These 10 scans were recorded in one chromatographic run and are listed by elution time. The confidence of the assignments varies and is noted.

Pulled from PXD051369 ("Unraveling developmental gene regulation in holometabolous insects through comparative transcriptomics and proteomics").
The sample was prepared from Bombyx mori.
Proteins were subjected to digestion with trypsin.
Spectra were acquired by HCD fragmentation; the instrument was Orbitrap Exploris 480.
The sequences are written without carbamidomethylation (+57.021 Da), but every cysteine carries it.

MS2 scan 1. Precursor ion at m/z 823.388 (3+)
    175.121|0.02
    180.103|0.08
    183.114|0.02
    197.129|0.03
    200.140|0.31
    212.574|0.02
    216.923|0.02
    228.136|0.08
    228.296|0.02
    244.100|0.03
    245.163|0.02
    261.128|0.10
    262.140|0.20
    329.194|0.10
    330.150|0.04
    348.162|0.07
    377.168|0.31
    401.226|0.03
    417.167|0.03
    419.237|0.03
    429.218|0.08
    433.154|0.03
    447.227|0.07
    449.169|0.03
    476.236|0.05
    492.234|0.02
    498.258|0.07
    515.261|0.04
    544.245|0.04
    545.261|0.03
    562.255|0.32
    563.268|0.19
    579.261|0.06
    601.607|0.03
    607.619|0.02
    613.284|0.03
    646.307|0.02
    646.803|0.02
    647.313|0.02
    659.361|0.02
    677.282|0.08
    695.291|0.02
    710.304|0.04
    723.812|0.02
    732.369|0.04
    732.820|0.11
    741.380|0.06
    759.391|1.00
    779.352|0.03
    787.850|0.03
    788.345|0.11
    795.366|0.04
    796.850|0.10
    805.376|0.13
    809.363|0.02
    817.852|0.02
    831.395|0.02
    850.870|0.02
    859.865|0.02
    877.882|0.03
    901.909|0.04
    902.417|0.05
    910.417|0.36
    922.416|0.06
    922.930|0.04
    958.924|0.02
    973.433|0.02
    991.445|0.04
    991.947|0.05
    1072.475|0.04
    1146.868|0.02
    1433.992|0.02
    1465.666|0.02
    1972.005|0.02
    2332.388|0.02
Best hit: unassigned

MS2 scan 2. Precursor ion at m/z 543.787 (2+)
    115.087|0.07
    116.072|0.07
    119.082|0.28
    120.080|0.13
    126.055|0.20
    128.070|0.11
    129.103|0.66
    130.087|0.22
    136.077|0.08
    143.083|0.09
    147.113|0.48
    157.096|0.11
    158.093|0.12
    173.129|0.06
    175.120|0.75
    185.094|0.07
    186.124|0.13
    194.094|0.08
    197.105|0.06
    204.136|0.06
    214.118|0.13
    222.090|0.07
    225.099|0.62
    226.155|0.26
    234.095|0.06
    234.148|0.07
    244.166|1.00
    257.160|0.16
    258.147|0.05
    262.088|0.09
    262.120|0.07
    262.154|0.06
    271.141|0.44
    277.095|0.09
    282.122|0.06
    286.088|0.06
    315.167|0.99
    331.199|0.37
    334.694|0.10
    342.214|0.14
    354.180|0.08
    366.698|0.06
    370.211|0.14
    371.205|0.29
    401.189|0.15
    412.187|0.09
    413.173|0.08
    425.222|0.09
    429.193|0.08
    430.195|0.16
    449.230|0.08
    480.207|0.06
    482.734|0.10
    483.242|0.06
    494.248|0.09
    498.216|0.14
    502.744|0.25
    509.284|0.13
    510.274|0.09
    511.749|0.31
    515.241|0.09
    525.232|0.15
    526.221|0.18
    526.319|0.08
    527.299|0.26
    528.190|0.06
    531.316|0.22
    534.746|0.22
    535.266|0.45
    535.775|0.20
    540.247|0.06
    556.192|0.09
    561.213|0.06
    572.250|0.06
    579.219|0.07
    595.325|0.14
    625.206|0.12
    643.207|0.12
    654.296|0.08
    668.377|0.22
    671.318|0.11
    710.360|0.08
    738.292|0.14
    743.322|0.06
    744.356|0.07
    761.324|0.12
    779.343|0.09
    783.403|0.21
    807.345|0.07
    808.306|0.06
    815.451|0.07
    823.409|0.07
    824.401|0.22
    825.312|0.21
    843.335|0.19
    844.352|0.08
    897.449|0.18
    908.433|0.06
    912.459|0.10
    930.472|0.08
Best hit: RDENGVLQR (0.65)
Annotated peaks: y1 175.120 | y7 815.451 | y8 930.472 | b3 401.189 | b5 572.250 | b6 671.318 | b8 912.459 | y1-NH3 158.093 | b6-NH3 654.296 | parent-NH3²⁺ 535.266

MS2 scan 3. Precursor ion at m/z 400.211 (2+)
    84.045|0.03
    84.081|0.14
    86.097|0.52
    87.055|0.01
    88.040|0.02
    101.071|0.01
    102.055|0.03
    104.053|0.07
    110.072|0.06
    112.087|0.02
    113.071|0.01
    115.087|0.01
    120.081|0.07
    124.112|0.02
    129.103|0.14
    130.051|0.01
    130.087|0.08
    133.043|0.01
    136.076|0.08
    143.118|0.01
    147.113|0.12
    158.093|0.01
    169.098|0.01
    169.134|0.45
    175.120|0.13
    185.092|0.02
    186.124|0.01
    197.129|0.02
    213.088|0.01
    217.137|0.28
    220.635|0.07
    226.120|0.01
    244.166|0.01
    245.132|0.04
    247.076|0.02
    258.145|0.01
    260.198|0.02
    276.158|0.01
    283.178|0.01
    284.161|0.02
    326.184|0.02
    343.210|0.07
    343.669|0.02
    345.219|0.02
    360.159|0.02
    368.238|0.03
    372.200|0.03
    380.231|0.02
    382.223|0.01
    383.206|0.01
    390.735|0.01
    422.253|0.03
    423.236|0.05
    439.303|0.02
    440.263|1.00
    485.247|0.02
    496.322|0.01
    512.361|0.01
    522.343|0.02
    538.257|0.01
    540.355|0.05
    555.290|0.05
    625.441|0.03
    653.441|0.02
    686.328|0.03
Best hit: LMDPPAR (0.80)
Annotated peaks: y1 175.120 | y3 343.210 | y4 440.263 | y4²⁺ 220.635 | y5 555.290 | y6 686.328 | y6²⁺ 343.669 | b2 245.132 | b3 360.159 | y1-NH3 158.093 | y3-NH3 326.184 | y4-H2O 422.253 | y4-NH3 423.236 | a2 217.137 | int(PA) 169.098 | int(DP-CO) 185.092 | int(DP) 213.088 | int(MD) 247.076 | imm. L/I 86.097 | imm. D 88.040 | imm. M 104.053 | imm. R-NH3 112.087

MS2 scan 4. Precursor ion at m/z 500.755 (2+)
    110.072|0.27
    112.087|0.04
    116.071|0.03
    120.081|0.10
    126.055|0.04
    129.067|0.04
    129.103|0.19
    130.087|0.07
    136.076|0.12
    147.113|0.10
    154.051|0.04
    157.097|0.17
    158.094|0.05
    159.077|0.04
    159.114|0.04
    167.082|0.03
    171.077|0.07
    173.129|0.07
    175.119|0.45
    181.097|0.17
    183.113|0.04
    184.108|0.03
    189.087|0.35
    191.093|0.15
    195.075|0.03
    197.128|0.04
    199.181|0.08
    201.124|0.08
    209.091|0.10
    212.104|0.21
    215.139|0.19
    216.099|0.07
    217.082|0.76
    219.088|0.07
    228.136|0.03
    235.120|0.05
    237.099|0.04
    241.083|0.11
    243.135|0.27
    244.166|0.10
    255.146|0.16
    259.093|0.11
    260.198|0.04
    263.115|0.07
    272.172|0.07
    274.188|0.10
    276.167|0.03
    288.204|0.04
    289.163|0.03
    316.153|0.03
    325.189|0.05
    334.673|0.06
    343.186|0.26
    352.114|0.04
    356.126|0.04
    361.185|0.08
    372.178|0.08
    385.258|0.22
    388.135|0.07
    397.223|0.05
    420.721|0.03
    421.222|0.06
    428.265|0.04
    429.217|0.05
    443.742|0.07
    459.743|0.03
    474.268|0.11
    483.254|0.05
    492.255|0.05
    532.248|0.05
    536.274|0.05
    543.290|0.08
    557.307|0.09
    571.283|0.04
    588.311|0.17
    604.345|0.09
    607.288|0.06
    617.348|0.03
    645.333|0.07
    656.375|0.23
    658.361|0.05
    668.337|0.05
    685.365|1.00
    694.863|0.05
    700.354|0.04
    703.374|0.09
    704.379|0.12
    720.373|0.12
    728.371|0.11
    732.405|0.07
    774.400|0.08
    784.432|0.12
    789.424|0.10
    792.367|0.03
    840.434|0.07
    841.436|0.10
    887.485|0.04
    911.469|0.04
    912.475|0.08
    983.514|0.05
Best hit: SEVPNIADR (0.90)
Annotated peaks: y1 175.119 | y3 361.185 | y4 474.268 | y5 588.311 | y6 685.365 | y6²⁺ 343.186 | y7 784.432 | b2 217.082 | b3 316.153 | y1-NH3 158.094 | y5-NH3 571.283 | y6-NH3 668.337 | y6-NH3²⁺ 334.673 | a2 189.087 | int(PNI) 325.189 | imm. R-NH3 112.087
Probable co-eluting peptide: VGASLSAAHSDVINR, 3+, precursor 499.60. Ions: b2 157.097 | b3 228.136 | y2 289.163 | y6 703.374 | y7 840.434 | y8 911.469

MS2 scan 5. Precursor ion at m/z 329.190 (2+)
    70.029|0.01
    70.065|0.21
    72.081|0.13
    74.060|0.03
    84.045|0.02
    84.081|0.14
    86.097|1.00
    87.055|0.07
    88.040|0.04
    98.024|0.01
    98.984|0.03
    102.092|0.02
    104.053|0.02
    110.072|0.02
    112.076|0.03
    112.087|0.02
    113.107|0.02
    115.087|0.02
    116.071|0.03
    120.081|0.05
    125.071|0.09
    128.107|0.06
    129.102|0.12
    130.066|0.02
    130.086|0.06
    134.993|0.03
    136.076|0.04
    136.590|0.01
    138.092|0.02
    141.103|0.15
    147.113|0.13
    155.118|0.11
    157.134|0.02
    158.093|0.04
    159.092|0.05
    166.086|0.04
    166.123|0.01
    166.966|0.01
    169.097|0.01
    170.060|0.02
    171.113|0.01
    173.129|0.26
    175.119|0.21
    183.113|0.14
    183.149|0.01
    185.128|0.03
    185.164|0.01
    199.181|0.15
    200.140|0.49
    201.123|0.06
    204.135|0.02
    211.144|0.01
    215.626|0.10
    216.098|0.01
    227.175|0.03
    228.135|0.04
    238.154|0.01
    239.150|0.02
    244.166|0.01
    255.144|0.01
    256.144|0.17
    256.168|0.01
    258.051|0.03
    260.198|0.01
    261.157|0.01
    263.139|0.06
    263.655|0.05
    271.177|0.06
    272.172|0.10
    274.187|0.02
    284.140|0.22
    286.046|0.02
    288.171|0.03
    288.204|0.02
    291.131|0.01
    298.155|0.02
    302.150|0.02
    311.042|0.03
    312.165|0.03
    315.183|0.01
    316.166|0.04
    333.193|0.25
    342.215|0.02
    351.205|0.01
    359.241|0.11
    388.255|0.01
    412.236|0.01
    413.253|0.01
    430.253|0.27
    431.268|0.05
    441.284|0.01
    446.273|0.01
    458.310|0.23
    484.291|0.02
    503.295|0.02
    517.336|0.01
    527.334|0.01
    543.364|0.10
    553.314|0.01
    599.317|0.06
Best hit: unidentified

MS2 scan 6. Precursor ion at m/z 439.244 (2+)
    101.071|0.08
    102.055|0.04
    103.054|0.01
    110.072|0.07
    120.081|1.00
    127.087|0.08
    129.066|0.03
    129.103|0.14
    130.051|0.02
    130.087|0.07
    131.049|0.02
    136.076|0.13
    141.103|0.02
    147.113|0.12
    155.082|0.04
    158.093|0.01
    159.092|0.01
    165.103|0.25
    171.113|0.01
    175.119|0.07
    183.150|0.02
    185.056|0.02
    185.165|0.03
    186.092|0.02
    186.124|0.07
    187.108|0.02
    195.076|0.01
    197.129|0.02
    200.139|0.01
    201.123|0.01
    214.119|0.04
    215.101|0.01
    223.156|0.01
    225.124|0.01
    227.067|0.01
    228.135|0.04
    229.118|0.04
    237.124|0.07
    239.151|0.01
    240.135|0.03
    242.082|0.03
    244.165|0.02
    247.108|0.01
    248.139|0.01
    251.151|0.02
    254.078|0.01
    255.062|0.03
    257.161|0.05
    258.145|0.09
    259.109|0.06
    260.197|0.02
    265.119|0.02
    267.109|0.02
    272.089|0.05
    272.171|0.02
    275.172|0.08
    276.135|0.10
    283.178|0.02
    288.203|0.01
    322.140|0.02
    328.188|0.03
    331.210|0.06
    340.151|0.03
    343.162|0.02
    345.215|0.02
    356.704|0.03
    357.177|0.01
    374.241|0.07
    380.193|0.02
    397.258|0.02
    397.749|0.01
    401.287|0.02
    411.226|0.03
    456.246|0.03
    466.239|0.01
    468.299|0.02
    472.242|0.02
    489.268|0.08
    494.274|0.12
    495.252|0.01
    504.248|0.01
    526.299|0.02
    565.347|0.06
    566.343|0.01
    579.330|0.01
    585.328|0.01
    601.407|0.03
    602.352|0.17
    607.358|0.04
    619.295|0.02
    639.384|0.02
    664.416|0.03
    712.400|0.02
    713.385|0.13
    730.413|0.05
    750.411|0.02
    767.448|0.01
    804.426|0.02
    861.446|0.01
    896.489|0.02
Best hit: FQVEVQK (0.25); else QFVEVQK (0.05)
These differ by one swap of neighbours.
Annotated peaks for the leading candidate: y1 147.113 | y2 275.172 | y3 374.241 | y5 602.352 | y6 730.413 | b2 276.135 | b4 504.248 | y1-H2O 129.103 | y1-NH3 130.087 | y2-H2O 257.161 | y2-NH3 258.145 | y5-NH3 585.328 | y6-H2O 712.400 | y6-NH3 713.385 | y6-H2O²⁺ 356.704 | b2-NH3 259.109 | a2 248.139 | int(QV-CO) 200.139 | int(VE-CO) 201.123 | int(QV) 228.135 | int(VE) 229.118 | int(VEV) 328.188 | int(QVE) 357.177 | int(QVEV) 456.246 | imm. Q 101.071 | imm. E 102.055 | imm. F 120.081

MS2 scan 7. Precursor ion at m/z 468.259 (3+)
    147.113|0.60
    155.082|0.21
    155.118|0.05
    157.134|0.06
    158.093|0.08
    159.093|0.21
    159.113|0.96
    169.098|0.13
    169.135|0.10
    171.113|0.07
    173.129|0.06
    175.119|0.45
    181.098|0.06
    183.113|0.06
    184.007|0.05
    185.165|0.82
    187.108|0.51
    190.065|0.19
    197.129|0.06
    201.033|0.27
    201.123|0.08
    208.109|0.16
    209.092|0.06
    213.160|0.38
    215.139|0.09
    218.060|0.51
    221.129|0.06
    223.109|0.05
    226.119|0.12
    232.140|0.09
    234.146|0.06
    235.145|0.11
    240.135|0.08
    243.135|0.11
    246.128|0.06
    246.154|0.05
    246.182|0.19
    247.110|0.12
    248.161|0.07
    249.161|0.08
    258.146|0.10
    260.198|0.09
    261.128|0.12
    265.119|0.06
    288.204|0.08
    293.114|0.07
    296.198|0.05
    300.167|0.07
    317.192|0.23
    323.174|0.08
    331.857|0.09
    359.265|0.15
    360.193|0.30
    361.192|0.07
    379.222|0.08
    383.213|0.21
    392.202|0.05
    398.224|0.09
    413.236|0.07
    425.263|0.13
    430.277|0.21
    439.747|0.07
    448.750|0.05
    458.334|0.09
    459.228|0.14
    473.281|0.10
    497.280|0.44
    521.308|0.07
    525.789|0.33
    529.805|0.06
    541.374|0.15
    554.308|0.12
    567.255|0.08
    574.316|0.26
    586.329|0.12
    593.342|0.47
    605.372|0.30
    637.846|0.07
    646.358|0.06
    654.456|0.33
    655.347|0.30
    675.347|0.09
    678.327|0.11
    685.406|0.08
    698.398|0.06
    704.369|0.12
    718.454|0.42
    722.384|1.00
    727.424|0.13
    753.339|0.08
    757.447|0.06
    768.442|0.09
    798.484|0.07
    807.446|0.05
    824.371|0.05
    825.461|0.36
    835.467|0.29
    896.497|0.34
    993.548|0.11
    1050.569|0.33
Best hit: KTDTSLHVFNLK (0.25)
Annotated peaks: y1 147.113 | y2 260.198 | y4 521.308 | y6 757.447 | y6²⁺ 379.222 | y9²⁺ 529.805 | y11²⁺ 637.846 | b7²⁺ 392.202
Probable co-eluting peptide: SVAPGPAGLTEHLR, 3+, precursor 468.93. Ions: y1 175.119 | b2 187.108 | b3 258.146 | y2 288.204 | y3 425.263 | y4 554.308 | y6 768.442 | y7 825.461 | y8 896.497 | y9 993.548 | y10 1050.569

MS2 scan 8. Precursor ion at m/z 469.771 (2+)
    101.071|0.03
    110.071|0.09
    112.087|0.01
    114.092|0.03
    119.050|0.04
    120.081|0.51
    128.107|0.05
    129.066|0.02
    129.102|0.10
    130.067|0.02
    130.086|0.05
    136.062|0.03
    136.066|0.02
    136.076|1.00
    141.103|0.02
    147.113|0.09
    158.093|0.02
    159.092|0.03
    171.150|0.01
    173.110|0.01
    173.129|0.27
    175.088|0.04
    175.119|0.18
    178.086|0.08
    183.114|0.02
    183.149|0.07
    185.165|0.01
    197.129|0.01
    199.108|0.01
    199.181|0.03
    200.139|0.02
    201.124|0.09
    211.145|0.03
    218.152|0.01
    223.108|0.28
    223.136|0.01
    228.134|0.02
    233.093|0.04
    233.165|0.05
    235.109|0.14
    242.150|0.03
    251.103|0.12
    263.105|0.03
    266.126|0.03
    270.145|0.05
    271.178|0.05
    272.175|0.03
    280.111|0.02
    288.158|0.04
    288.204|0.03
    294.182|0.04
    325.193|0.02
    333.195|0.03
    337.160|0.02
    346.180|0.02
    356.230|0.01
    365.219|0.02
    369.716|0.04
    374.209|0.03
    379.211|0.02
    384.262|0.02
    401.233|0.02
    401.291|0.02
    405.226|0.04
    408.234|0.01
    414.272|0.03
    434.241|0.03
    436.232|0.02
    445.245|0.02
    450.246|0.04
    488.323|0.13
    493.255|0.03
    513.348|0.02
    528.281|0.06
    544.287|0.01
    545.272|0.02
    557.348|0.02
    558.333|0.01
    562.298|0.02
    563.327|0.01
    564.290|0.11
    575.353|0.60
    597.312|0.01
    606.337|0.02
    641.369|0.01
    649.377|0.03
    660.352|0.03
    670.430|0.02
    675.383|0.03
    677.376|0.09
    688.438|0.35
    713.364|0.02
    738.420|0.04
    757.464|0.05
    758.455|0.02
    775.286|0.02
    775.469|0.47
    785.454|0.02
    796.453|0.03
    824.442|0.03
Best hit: YSISSLLR (0.99)
Annotated peaks: y1 175.119 | y2 288.204 | y3 401.291 | y4 488.323 | y5 575.353 | y6 688.438 | y7 775.469 | b2 251.103 | y1-NH3 158.093 | y2-NH3 271.178 | y3-NH3 384.262 | y6-H2O 670.430 | y7-H2O 757.464 | b2-H2O 233.093 | b3-H2O 346.180 | a2 223.108 | int(SI-CO) 173.129 | int(SI-H2O) 183.114 | int(SI) 201.124 | int(SIS-H2O) 270.145 | int(SIS) 288.158 | imm. R-NH3 112.087 | imm. Y 136.076

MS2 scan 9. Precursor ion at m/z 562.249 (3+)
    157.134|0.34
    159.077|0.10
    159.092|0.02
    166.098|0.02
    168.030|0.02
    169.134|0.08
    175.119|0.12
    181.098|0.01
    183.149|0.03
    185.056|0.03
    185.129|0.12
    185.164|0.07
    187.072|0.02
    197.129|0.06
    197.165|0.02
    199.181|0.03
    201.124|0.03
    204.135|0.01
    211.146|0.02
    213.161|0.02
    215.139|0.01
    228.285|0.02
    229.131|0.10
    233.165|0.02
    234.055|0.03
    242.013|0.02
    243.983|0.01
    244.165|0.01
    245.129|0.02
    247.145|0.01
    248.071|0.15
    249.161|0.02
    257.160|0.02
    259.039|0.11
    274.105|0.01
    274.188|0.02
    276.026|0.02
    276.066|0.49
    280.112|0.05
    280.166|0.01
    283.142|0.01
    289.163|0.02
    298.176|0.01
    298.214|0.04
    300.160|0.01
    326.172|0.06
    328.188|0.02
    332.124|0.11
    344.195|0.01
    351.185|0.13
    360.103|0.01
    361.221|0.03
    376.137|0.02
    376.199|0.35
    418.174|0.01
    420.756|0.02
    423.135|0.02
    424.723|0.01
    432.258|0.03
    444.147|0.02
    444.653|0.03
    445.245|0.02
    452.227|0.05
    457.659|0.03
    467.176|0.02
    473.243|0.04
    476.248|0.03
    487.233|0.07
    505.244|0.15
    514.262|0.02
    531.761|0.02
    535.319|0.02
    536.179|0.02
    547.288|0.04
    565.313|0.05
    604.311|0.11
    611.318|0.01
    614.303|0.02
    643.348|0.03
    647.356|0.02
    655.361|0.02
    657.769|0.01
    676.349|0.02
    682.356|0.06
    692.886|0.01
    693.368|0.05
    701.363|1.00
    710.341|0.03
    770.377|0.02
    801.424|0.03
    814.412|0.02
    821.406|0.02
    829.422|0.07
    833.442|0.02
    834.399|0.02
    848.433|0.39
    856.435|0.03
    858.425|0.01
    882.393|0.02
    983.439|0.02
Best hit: no peptide assigned

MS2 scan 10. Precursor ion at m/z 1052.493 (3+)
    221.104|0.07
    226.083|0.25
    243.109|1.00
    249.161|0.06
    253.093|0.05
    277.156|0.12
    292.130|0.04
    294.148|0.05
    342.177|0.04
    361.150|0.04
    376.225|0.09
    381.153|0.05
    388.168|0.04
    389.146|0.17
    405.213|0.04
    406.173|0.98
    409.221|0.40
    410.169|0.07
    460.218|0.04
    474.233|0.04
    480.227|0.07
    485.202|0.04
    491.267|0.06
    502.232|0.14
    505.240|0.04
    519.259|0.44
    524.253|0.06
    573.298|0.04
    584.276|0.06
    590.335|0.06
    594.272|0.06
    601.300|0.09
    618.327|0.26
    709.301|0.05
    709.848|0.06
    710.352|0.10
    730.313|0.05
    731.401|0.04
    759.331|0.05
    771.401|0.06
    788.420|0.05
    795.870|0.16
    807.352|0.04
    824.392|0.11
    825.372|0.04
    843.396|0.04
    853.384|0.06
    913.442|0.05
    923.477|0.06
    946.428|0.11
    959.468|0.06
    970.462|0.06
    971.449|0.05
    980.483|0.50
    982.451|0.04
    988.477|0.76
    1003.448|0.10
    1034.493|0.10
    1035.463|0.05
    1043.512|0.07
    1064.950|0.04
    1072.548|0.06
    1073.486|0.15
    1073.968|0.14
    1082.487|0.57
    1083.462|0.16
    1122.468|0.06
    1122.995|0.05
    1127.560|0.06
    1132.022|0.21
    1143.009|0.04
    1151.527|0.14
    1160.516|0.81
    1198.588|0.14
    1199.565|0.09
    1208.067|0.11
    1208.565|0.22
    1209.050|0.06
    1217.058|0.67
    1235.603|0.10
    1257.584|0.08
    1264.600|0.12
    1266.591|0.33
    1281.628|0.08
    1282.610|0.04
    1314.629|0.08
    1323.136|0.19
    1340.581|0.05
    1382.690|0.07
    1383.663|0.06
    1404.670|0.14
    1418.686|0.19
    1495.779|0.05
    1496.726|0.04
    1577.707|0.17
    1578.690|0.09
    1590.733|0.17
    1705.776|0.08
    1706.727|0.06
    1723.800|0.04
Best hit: not identified